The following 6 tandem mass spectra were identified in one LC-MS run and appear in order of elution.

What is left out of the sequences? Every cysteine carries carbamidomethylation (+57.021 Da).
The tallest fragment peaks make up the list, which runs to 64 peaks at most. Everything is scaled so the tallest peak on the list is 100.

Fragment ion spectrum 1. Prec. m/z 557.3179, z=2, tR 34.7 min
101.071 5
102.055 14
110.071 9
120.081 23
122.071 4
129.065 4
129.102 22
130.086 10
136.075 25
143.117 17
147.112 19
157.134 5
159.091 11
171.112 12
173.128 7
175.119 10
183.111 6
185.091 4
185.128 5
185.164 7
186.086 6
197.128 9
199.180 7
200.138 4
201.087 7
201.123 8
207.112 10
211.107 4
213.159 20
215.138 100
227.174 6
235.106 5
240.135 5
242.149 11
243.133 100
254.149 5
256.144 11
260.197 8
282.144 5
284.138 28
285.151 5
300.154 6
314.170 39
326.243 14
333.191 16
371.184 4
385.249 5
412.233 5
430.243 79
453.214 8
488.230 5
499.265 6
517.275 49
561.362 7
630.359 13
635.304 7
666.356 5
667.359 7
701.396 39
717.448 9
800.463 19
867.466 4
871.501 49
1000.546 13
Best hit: IEAVAISPWK
How sure: 99%
Ions assigned: y1 (147.112) | y2 (333.191) | y3 (430.243) | y4 (517.275) | y5 (630.359) | y6 (701.396) | y7 (800.463) | y8 (871.501) | y9 (1000.546) | b2 (243.133) | b3 (314.170) | y1-18 (129.102) | y1-17 (130.086) | y3-18 (412.233) | y4-18 (499.265) | a2 (215.138) | internal AV-28 (143.117) | internal AI-28 (157.134) | internal AV (171.112) | internal IS-28 (173.128) | internal IS-18 (183.111) | internal SP (185.091) | internal AI (185.128) | internal EA (201.087) | internal IS (201.123) | internal AVA (242.149) | internal PW-28 (256.144) | internal EAV-18 (282.144) | internal PW (284.138) | internal EAV (300.154) | immonium E (102.055) | immonium W (159.091)

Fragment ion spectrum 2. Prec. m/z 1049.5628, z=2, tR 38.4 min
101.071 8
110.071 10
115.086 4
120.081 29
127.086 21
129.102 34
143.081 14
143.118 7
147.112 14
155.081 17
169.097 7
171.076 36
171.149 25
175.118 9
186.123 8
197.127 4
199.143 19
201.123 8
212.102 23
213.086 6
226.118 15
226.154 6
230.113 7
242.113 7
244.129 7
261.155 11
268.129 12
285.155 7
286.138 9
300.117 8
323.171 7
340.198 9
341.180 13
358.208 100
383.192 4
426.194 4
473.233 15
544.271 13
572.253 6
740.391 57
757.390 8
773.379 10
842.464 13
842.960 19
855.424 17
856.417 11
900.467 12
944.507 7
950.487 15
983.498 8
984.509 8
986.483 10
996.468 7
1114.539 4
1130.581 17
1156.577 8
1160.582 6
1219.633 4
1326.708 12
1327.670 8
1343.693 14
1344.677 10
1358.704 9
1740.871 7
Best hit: VVTN[Deamidated]GLGINVFKDPVADPNK
How sure: 98%
Ions assigned: y1 (147.112) | y2 (261.155) | y3 (358.208) | y4 (473.233) | y5 (544.271) | y7 (740.391) | y8 (855.424) | y10 (1130.581) | y12 (1343.693) | y16(2+) (842.464) | y18(2+) (950.487) | b2 (199.143) | y1-18 (129.102) | y2-17 (244.129) | y3-18 (340.198) | y3-17 (341.180) | a2 (171.149) | internal PV (197.127) | internal VT (201.123) | internal PN (212.102) | internal DP (213.086) | internal GIN (285.155) | internal N[Deamidated]GL (286.138) | internal DPVA (383.192) | immonium F (120.081) | y16(2+) iso1 (842.960)

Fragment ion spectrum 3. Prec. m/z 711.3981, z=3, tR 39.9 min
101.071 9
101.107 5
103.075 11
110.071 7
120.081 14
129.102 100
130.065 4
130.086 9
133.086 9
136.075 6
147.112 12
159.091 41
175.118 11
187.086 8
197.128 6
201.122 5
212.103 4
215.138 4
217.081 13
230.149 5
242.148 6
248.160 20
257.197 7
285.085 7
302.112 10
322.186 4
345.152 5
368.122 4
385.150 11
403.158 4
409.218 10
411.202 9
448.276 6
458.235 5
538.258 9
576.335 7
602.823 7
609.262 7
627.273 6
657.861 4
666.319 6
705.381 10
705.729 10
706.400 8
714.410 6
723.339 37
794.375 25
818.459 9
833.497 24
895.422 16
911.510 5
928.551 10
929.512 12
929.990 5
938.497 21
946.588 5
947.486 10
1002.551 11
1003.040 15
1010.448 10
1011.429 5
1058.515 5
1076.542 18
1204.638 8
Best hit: KKSEIQTLKEEIEQSLTK
How sure: 99%
Ions assigned: y1 (147.112) | y2 (248.160) | y4 (448.276) | y5 (576.335) | y6 (705.381) | y7 (818.459) | y9 (1076.542) | y10 (1204.638) | y10(2+) (602.823) | y16(2+) (938.497) | y17(2+) (1002.551) | b2 (257.197) | b2(2+) (129.102) | b6 (714.410) | b8 (928.551) | b11(2+) (657.861) | y1-17 (130.086) | y2-18 (230.149) | y16-17(2+) (929.990) | b8-17 (911.510) | a1 (101.107) | precursor-17(3+) (705.729) | internal TL-18 (197.128) | internal SL (201.122) | internal TL (215.138) | internal SE (217.081) | internal IQ (242.148) | immonium Q (101.071)

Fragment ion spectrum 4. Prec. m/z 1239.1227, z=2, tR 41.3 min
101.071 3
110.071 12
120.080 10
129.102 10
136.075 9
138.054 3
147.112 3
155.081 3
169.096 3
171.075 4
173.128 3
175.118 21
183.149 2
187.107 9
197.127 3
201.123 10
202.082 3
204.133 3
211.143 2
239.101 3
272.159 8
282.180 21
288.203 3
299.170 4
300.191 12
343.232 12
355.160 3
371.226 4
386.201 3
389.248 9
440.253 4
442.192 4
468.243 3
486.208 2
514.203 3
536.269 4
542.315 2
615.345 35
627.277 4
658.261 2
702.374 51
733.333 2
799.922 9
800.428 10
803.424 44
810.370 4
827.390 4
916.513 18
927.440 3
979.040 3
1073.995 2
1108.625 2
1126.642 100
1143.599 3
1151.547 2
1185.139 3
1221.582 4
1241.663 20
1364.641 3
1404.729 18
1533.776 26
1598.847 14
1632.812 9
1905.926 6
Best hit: VSLANSN[Deamidated]GTVEYDPLLTSPETLR
How sure: 98%
Ions assigned: y1 (175.118) | y2 (288.203) | y3 (389.248) | y5 (615.345) | y6 (702.374) | y7 (803.424) | y8 (916.513) | y10 (1126.642) | y11 (1241.663) | y12 (1404.729) | y13 (1533.776) | y17 (1905.926) | b2 (187.107) | b3 (300.191) | b4 (371.226) | y10-18 (1108.625) | b2-18 (169.096) | b3-18 (282.180) | b5-17 (468.243) | b9-18 (827.390) | b10-17 (927.440) | a4 (343.232) | internal SL-28 (173.128) | internal PL-28 (183.149) | internal SL (201.123) | internal NS (202.082) | internal PL (211.143) | internal SLA (272.159) | internal LAN (299.170) | internal SLAN (386.201) | immonium Y (136.075)

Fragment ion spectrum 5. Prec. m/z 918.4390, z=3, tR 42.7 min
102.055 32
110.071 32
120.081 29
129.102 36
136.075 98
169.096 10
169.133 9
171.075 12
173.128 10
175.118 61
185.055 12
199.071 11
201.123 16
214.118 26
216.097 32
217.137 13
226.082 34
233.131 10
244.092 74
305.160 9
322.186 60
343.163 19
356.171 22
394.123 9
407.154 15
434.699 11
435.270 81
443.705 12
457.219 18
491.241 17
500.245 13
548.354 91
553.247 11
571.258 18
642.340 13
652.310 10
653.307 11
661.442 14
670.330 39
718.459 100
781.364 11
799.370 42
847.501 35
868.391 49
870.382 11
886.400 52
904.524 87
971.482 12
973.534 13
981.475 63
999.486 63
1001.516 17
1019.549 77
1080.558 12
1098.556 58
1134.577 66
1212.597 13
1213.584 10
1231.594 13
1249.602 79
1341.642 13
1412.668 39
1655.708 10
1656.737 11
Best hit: FAHTNVESLVNEYDDN[Deamidated]GEGIILFR
How sure: 99%
Ions assigned: y1 (175.118) | y2 (322.186) | y3 (435.270) | y4 (548.354) | y5 (661.442) | y6 (718.459) | y7 (847.501) | y8 (904.524) | y9 (1019.549) | y10 (1134.577) | y11 (1249.602) | y12 (1412.668) | b3 (356.171) | b4 (457.219) | b5 (571.258) | b6 (670.330) | b7 (799.370) | b8 (886.400) | b8(2+) (443.705) | b9 (999.486) | b9(2+) (500.245) | b10 (1098.556) | b11 (1212.597) | b12 (1341.642) | y2-17 (305.160) | y11-18 (1231.594) | b5-18 (553.247) | b6-17 (653.307) | b7-18 (781.364) | b8-18 (868.391) | b8-18(2+) (434.699) | b9-18 (981.475) | b9-18(2+) (491.241) | internal SL-28 (173.128) | internal SL (201.123) | internal NV (214.118) | internal TN (216.097) | internal NE-18 (226.082) | internal NE (244.092) | internal NVE (343.163) | internal YDD (394.123) | internal NEY (407.154) | immonium E (102.055) | immonium H (110.071) | immonium F (120.081) | immonium Y (136.075)

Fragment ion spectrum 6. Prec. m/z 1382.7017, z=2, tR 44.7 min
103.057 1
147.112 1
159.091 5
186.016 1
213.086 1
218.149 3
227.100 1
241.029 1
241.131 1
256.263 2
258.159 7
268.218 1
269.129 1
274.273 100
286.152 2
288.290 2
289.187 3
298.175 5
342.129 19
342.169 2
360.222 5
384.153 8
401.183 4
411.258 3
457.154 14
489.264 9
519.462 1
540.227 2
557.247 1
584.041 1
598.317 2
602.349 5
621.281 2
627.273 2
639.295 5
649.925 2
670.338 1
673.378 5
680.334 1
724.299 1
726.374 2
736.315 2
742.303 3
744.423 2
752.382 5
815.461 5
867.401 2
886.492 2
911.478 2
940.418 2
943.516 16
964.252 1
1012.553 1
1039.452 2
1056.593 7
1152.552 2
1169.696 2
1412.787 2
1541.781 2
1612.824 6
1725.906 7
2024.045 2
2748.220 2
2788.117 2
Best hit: WVDPEDPTVIAENELLGAAAAIEAAAK
How sure: 99%
Ions assigned: y1 (147.112) | y2 (218.149) | y3 (289.187) | y4 (360.222) | y5 (489.264) | y6 (602.349) | y7 (673.378) | y8 (744.423) | y9 (815.461) | y10 (886.492) | y11 (943.516) | y12 (1056.593) | y13 (1169.696) | y15 (1412.787) | y17 (1612.824) | y18 (1725.906) | b2 (286.152) | b3 (401.183) | b5 (627.273) | b6 (742.303) | b8 (940.418) | b10 (1152.552) | b6-18 (724.299) | a2 (258.159) | internal PTV (298.175) | internal DPE (342.129) | internal PTVI (411.258) | internal DPED (457.154) | internal PEDPT (540.227) | internal PEDPTV (639.295) | immonium W (159.091)

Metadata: The sample was obtained from Homo sapiens. Experimental condition: run type: fraction series; strain: MHCC97H; material: cells; health: hepatocellular carcinoma; method: Q Exactive, data-dependent LC-MS/MS. Frag. method: HCD.